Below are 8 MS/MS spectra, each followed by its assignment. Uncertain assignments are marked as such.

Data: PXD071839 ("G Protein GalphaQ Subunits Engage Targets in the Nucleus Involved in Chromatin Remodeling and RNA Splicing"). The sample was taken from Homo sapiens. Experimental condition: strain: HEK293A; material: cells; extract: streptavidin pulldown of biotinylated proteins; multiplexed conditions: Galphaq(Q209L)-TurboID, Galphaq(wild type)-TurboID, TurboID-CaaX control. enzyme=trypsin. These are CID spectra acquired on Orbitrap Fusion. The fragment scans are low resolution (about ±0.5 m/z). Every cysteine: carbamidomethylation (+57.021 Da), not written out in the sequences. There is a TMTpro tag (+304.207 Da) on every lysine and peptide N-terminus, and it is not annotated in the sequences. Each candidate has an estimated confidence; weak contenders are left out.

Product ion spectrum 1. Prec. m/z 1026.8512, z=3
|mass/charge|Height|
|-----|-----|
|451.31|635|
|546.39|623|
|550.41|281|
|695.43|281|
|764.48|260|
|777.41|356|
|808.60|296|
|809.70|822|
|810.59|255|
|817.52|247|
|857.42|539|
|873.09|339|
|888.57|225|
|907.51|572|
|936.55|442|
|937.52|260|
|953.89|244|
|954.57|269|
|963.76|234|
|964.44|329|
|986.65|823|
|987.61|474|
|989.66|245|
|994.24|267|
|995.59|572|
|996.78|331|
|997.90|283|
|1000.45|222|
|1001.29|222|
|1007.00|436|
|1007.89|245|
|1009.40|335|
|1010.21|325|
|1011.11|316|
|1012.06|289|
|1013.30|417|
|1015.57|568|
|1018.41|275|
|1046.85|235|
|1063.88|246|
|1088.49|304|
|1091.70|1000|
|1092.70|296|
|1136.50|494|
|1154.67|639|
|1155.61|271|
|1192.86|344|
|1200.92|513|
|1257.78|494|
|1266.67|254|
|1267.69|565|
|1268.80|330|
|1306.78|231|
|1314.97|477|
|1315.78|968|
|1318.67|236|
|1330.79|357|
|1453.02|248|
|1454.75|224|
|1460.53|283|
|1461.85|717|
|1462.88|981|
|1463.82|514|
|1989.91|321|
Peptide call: NN[Deamidated]VAIAVTYNHDGSYSMQIEDK (0.65); alternatively N[Deamidated]NVAIAVTYNHDGSYSMQIEDK (0.25)
The fragments leave the site open.
Explained peaks, taking the likeliest candidate: 451.31 -> y1 | 695.43 -> y3 | 808.60 -> y4 | 809.70 -> b12^2 | 817.52 -> b5 | 857.42 -> y12^2 | 888.57 -> b6 | 936.55 -> y5 | 937.52 -> y5 isotope | 1046.85 -> y15^2 | 1136.50 -> b18^2 | 1154.67 -> y7 | 1155.61 -> y7 isotope | 1192.86 -> b19^2 | 1314.97 -> b21^2 | 1330.79 -> y21^2 | 1461.85 -> y10

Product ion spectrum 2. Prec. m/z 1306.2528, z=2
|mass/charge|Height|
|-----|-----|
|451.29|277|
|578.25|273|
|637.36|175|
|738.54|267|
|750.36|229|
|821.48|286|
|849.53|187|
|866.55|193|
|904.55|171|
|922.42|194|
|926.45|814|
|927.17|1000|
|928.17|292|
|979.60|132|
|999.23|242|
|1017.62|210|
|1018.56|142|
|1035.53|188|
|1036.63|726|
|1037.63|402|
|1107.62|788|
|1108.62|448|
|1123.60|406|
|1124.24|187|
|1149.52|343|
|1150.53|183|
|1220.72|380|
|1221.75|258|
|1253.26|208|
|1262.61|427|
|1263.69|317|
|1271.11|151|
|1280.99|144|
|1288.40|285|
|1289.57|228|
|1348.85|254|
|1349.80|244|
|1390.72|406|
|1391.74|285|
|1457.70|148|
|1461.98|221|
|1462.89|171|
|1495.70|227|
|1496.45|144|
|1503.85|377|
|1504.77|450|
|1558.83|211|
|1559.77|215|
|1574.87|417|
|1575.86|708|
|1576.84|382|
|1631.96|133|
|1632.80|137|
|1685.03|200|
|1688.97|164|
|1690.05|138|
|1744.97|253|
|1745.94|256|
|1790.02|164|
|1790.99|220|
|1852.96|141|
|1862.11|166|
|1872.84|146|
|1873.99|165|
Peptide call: SADTAATLNLQIAGLQTSVK via the M+1 peak (0.80); alternatively SADTAATLN[Deamidated]LQIAGLQTSVK (0.10); alternatively SADTAATLNLQ[Deamidated]IAGLQTSVK (0.05)
The 1 Da shift has two readings: isotope or deamidation.
Explained peaks, taking the likeliest candidate: 451.29 -> y1 | 578.25 -> b3 | 637.36 -> y3 | 738.54 -> y4 | 750.36 -> b5 | 821.48 -> b6 | 849.53 -> y5-NH3 | 866.55 -> y5 | 904.55 -> b7-H2O | 922.42 -> b7 | 979.60 -> y6 | 1035.53 -> b8 | 1036.63 -> y7 | 1037.63 -> y7 isotope | 1107.62 -> y8 | 1108.62 -> y8 isotope | 1149.52 -> b9 | 1150.53 -> b9 isotope | 1220.72 -> y9 | 1221.75 -> y9 isotope | 1262.61 -> b10 | 1263.69 -> b10 isotope | 1348.85 -> y10 | 1349.80 -> y10 isotope | 1390.72 -> b11 | 1391.74 -> b11 isotope | 1461.98 -> y11 | 1462.89 -> y11 isotope | 1503.85 -> b12 | 1574.87 -> b13 | 1575.86 -> y12 | 1576.84 -> y12 isotope | 1631.96 -> b14 | 1632.80 -> b14 isotope | 1688.97 -> y13 | 1690.05 -> y13 isotope | 1744.97 -> b15 | 1745.94 -> b15 isotope | 1790.02 -> y14 | 1790.99 -> y14 isotope

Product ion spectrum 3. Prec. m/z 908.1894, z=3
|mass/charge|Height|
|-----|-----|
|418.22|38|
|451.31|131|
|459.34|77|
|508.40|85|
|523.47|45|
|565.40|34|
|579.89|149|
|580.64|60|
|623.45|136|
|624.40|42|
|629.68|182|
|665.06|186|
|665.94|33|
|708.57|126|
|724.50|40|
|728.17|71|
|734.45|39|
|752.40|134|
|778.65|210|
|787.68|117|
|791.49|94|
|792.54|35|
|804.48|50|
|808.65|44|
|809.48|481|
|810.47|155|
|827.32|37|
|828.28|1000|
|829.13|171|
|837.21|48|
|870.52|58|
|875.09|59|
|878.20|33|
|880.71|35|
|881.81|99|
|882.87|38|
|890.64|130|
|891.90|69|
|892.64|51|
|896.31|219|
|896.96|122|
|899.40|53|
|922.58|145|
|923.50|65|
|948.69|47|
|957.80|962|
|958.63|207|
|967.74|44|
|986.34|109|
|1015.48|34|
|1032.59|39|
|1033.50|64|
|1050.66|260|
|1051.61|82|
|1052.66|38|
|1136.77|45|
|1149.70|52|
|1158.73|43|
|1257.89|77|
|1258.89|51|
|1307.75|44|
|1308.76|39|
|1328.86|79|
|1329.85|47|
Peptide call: IFPAALQLVASGTVQLGEN[Deamidated]GK (0.98)
Mods: deamidation on N19
Chemical formula: C111[13C]14H206N26[15N]4O36
Share of listed intensity explained: 74%
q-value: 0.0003
Explained peaks: 451.31 -> y1 | 508.40 -> y2 | 565.40 -> b2 | 579.89 -> b8^2 | 623.45 -> y3 | 624.40 -> y3 isotope | 629.68 -> b9^2 | 665.06 -> b10^2 | 708.57 -> b11^2 | 734.45 -> y4-H2O | 752.40 -> y4 | 778.65 -> b13-H2O^2 | 787.68 -> b13^2 | 791.49 -> y5-H2O | 804.48 -> b5 | 809.48 -> y5 | 810.47 -> y5 isotope | 828.28 -> b14-H2O^2 | 837.21 -> b14^2 | 922.58 -> y6 | 923.50 -> y6 isotope | 948.69 -> b16-H2O^2 | 957.80 -> b16^2 | 986.34 -> b17^2 | 1032.59 -> y7-H2O | 1050.66 -> y7 | 1051.61 -> y7 isotope | 1136.77 -> b20^2 | 1149.70 -> y8 | 1158.73 -> b8 | 1257.89 -> b9 | 1258.89 -> b9 isotope | 1307.75 -> y10 | 1308.76 -> y10 isotope | 1328.86 -> b10 | 1329.85 -> b10 isotope

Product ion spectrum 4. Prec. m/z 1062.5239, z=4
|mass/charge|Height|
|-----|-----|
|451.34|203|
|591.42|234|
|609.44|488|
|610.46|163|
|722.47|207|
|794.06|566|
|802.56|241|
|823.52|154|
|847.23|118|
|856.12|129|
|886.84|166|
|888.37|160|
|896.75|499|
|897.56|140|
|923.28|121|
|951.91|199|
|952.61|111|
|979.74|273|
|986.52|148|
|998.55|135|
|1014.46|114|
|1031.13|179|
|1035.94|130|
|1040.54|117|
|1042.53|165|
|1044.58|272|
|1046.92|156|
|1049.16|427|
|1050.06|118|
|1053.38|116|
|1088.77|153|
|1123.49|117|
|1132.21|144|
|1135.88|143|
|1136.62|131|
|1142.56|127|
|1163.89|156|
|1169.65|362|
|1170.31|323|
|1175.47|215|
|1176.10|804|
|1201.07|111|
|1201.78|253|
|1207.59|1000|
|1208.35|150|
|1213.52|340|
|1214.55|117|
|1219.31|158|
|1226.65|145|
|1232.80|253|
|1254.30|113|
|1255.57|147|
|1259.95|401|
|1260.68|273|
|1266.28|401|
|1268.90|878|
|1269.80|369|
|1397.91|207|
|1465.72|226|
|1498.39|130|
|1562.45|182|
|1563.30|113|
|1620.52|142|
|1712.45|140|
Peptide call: SDSSEGFLQLPHQDSQDSSSVGSNSLEDGQTLGTK via the M+1 peak (0.80); alternatively none of these (0.20)
Explained peaks: 451.34 -> y1 | 591.42 -> y3-H2O | 609.44 -> y3 | 610.46 -> y3 isotope | 722.47 -> y4 | 823.52 -> y5 | 856.12 -> y14^2 | 986.52 -> a7 | 1014.46 -> b7 | 1031.13 -> b16^2 | 1035.94 -> y18^2 | 1088.77 -> b17^2 | 1123.49 -> y8 | 1132.21 -> b18^2 | 1175.47 -> b19^2 | 1201.07 -> y21^2 | 1219.31 -> b20^2 | 1255.57 -> b9 | 1268.90 -> b21^2 | 1397.91 -> b24^2 | 1465.72 -> b11 | 1562.45 -> b27^2 | 1712.45 -> b30^2

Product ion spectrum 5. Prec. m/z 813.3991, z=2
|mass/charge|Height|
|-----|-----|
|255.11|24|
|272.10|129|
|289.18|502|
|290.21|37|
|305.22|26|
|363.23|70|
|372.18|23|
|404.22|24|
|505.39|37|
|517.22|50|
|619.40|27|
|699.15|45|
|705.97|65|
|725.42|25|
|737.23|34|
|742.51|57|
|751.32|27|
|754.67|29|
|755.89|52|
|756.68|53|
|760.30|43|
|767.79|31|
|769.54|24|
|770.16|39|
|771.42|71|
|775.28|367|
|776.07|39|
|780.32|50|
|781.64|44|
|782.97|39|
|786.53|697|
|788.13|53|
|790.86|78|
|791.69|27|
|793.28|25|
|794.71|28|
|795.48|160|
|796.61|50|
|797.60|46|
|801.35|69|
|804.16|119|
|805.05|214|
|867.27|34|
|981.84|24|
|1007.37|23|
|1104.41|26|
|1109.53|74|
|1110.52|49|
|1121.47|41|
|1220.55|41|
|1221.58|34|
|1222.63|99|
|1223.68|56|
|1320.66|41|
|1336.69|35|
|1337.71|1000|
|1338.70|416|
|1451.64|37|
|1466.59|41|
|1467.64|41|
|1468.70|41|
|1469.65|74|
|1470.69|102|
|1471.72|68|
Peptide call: TVNSNCEIN[Deamidated]NR (0.98)
Mods: deamidation on N9
Chemical formula: C58[13C]7H109N19[15N]2O25S
Share of listed intensity explained: 47%
Explained peaks: 272.10 -> y2-NH3 | 289.18 -> y2 | 404.22 -> y3 | 505.39 -> b2 | 517.22 -> y4 | 619.40 -> b3 | 804.16 -> parent-H2O^2 | 1007.37 -> y8 | 1104.41 -> y9-NH3 | 1109.53 -> b7 | 1110.52 -> b7 isotope | 1121.47 -> y9 | 1220.55 -> y10 | 1221.58 -> y10 isotope | 1222.63 -> b8 | 1223.68 -> b8 isotope | 1320.66 -> b9-NH3 | 1337.71 -> b9 | 1338.70 -> b9 isotope | 1451.64 -> b10

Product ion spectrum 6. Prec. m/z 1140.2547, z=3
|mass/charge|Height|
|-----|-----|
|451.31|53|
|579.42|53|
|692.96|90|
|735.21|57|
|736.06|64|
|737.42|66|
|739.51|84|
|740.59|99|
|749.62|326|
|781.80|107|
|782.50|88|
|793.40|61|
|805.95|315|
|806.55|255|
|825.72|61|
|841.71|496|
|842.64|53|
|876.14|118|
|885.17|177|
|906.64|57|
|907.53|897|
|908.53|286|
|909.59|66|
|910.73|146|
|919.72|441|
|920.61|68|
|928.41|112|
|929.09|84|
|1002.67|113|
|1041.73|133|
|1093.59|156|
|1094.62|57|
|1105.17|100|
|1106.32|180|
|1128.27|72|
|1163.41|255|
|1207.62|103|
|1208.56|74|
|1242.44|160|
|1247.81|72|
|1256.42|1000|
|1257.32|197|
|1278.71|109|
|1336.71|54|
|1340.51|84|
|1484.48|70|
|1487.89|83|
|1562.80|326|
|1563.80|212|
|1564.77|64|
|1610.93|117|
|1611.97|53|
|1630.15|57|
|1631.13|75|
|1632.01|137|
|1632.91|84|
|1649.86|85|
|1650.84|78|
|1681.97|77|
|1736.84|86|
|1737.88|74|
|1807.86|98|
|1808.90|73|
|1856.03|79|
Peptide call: KSPSECSLIASSPEENWPACQK via the M+1 peak (0.85); alternatively KSPSECSLIASSPEEN[Deamidated]WPACQK (0.15)
The 1 Da shift has two readings: isotope or deamidation.
Mods: only the fixed ones
Chemical formula: C129[13C]21H240N32[15N]6O47S2
Share of listed intensity explained: 75%
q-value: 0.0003
Explained peaks, taking the likeliest candidate: 451.31 -> y1 | 579.42 -> y2 | 692.96 -> b7^2 | 737.42 -> b1 | 739.51 -> y3 | 749.62 -> b8^2 | 781.80 -> y10^2 | 793.40 -> y4-NH3 | 805.95 -> b9^2 | 825.72 -> y11^2 | 841.71 -> b10^2 | 876.14 -> b11-H2O^2 | 885.17 -> b11^2 | 907.53 -> y5 | 908.53 -> y5 isotope | 919.72 -> b12-H2O^2 | 928.41 -> b12^2 | 1041.73 -> b14^2 | 1093.59 -> y6 | 1094.62 -> y6 isotope | 1106.32 -> b15^2 | 1163.41 -> b16^2 | 1207.62 -> y7 | 1208.56 -> y7 isotope | 1256.42 -> b17^2 | 1336.71 -> y8 | 1340.51 -> b19^2 | 1484.48 -> b21^2 | 1562.80 -> y10 | 1563.80 -> y10 isotope | 1610.93 -> b9 | 1611.97 -> b9 isotope | 1649.86 -> y11 | 1650.84 -> y11 isotope | 1681.97 -> b10 | 1736.84 -> y12 | 1737.88 -> y12 isotope | 1807.86 -> y13 | 1808.90 -> y13 isotope | 1856.03 -> b12

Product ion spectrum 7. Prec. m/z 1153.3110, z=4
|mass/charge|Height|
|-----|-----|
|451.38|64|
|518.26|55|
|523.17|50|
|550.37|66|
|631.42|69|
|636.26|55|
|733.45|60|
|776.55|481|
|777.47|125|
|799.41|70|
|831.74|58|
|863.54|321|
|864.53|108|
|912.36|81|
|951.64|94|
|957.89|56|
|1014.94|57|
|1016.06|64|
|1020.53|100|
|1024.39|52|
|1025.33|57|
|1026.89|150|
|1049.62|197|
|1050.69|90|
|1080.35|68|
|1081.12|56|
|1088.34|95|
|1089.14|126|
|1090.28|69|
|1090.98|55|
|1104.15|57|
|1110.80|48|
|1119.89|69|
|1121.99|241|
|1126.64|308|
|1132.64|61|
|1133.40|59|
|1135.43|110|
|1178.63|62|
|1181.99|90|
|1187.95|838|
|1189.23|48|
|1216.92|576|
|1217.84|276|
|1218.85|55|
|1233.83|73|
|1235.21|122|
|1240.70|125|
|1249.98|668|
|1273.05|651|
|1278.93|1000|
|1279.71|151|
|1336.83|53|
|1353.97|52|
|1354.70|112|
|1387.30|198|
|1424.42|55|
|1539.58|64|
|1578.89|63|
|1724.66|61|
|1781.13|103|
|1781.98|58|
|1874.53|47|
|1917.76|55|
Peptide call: RTETSLPETEVDHN[Deamidated]MDVNTEEDDDGELALWSPEVK (0.50); alternatively RTETSLPETEVDHNMDVN[Deamidated]TEEDDDGELALWSPEVK (0.25); alternatively none of these (0.25)
The fragments leave the site open.
Explained peaks, taking the likeliest candidate: 451.38 -> y1 | 550.37 -> y2 | 776.55 -> y4 | 777.47 -> y4 isotope | 863.54 -> y5 | 864.53 -> y5 isotope | 1026.89 -> b24^3 | 1049.62 -> y6 | 1050.69 -> y6 isotope | 1089.14 -> b26^3 | 1121.99 -> b17-NH3^2 or b17-H2O^2 | 1126.64 -> b27^3 | 1178.63 -> b18-H2O^2 | 1181.99 -> b29-H2O^3 | 1187.95 -> b18^2 or b29^3 | 1233.83 -> y8 | 1249.98 -> b30^3 | 1278.93 -> b31^3 | 1354.70 -> b33^3 | 1387.30 -> b34^3 | 1539.58 -> b24^2 | 1724.66 -> b28^2 | 1781.13 -> b29^2 | 1874.53 -> b30^2 | 1917.76 -> b31^2

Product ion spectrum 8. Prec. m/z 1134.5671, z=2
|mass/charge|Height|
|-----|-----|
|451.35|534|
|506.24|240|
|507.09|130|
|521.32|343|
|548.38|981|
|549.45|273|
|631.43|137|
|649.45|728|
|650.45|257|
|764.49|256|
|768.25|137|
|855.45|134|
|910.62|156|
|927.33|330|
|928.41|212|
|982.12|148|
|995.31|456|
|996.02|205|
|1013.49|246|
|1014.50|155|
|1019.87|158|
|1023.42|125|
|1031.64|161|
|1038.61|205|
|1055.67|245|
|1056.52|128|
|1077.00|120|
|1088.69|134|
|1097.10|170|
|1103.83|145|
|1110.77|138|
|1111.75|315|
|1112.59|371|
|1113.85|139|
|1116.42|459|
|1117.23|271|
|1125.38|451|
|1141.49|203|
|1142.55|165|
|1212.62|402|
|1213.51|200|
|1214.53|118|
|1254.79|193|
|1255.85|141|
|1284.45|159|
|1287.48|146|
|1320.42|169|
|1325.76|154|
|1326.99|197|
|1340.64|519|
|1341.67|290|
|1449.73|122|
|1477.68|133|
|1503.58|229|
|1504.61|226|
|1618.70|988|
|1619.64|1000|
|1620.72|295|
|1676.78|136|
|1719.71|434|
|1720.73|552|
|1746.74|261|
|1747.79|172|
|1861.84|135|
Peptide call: TDSCSSAQAQYDTPK via the M+1 peak (0.99)
Mods: only the fixed ones
Chemical formula: C82[13C]14H153N21[15N]4O35S
Share of listed intensity explained: 65%
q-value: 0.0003
Explained peaks: 451.35 -> y1 | 521.32 -> b2 | 548.38 -> y2 | 549.45 -> y2 isotope | 631.43 -> y3-H2O | 649.45 -> y3 | 650.45 -> y3 isotope | 764.49 -> y4 | 768.25 -> b4 | 855.45 -> b5 | 1013.49 -> b7 | 1014.50 -> b7 isotope | 1038.61 -> y6-NH3 | 1055.67 -> y6 | 1056.52 -> y6 isotope | 1125.38 -> parent-H2O^2 | 1141.49 -> b8 | 1142.55 -> b8 isotope | 1212.62 -> b9 | 1213.51 -> b9 isotope | 1254.79 -> y8 | 1255.85 -> y8 isotope | 1325.76 -> y9 | 1340.64 -> b10 | 1341.67 -> b10 isotope | 1503.58 -> b11 | 1504.61 -> b11 isotope | 1618.70 -> b12 | 1619.64 -> b12 isotope | 1719.71 -> b13 | 1720.73 -> b13 isotope | 1746.74 -> y13 | 1747.79 -> y13 isotope | 1861.84 -> y14